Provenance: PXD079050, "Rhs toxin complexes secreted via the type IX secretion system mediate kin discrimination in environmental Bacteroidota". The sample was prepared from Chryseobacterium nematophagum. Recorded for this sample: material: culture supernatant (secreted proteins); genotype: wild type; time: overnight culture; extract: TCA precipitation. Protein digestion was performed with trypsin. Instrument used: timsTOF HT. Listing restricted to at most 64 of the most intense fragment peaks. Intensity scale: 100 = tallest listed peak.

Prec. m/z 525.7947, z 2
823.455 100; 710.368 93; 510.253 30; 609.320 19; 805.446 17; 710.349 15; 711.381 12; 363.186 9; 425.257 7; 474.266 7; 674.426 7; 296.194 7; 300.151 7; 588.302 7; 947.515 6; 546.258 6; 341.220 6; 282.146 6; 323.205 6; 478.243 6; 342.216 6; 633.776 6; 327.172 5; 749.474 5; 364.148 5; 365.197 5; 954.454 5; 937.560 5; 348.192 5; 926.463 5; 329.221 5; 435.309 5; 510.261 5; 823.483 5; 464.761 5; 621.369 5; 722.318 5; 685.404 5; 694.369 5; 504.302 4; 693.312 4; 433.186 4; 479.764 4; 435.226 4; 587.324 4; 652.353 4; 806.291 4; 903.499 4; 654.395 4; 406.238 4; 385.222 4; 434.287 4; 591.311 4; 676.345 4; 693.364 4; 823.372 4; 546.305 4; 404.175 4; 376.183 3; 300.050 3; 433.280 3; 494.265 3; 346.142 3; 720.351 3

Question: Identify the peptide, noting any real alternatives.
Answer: NLLTVFESK
Certainty: secure, 99%

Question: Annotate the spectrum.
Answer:
m/z 363.186: y3
m/z 510.253: y4
m/z 609.320: y5
m/z 710.368: y6
m/z 823.455: y7
m/z 341.220: b3
m/z 591.311: y5-H2O
m/z 805.446: y7-H2O
m/z 323.205: b3-H2O
m/z 348.192: internal-TVF
m/z 364.148: internal-FES
m/z 376.183: internal-VFE

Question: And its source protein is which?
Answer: Uncharacterized protein (D1632_12495, A0A3M7L8U1), residues 199 to 207.

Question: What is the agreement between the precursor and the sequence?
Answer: A theoretical m/z of 525.7951 puts the error at -0.8 ppm.